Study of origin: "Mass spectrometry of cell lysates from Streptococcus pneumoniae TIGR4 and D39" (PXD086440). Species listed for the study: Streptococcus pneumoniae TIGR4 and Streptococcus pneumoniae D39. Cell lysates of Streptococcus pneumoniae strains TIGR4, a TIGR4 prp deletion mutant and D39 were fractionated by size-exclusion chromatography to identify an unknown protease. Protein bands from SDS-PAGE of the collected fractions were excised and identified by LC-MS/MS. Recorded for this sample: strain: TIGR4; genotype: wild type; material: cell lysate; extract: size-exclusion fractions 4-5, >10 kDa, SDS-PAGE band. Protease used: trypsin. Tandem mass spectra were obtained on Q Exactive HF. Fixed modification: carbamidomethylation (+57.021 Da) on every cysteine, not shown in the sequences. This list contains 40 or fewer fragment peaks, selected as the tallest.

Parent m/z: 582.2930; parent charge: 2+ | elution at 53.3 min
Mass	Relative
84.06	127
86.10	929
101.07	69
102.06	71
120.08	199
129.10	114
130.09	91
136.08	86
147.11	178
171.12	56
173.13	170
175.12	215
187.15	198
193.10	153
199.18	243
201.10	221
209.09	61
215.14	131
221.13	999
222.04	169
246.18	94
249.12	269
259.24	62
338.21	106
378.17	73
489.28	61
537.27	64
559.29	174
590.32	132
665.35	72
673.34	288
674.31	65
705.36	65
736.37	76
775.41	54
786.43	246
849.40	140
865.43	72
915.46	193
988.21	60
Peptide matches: {"TFELNGNNVR": "confident"}
Chemical formula: C49H78N16O17
Calculated monoisotopic mass: 1162.5731 Da
Precursor mass error: -1.4 ppm
Share of listed intensity explained: 52%
Backbone bonds with an ion: 5 of 9
From protein: Probable manganese-dependent inorganic pyrophosphatase (ppaC, Q04JL5)
Protein positions: 208-217
Measured neutral mass: 1162.571 Da
Order taken from the database: T1-F2, G6-V9
Labelled peaks: 221.13: a2, 86.10: immonium L/I, 673.34: y6, 249.12: b2, 786.43: y7, 175.12: y1, 120.08: immonium F, 915.46: y8, 559.29: y5, 378.17: b3